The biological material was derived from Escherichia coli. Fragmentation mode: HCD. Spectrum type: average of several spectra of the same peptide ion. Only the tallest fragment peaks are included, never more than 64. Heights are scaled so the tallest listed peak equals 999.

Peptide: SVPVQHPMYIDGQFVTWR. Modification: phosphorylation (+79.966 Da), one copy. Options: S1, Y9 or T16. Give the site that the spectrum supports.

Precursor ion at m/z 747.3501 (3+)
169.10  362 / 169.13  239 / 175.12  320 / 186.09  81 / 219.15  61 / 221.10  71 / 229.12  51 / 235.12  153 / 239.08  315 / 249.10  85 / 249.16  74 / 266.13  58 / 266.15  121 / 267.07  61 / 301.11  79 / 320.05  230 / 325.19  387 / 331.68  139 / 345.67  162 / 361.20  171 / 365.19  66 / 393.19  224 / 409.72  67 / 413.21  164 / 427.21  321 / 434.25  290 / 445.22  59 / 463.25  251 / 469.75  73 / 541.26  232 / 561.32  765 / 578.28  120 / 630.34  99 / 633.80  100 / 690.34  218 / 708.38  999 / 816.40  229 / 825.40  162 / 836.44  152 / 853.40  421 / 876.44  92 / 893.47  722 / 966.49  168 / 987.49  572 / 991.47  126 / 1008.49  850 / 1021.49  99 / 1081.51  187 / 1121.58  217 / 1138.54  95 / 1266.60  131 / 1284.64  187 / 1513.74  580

site: S1 | peptide: S(ph)VPVQHPMYIDGQFVTWR. A fit to y13++ at 825.40, y16++ at 987.49 and y10 at 1284.64 is obtained with S1 and not with Y9. When tested against y4 at 561.32, y5 at 708.38 and y8 at 1008.49, the placement at S1 holds and the placement at T16 does not.

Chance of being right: 99%
Peak identities:
708.38,y5
1008.49,y8
561.32,y4
893.47,y7
987.49,y16++
325.19,internal PVQ
169.10,b2-H3PO4
175.12,y1
239.08,a2
816.40,y13-H2O++
690.34,internal PVQHPM
1121.58,y9
1284.64,y10
361.20,y2
825.40,y13++
235.12,internal HP
836.44,y6
991.47,y8-NH3
266.15,b3-H3PO4
630.34,b6-H3PO4
1021.49,b9-H3PO4
876.44,y7-NH3
186.09,internal GQ
301.11,internal DGQ
409.72,y6-H2O++
365.19,internal VQH
267.07,b2
445.22,y3-NH3
266.13,internal QH
229.12,internal ID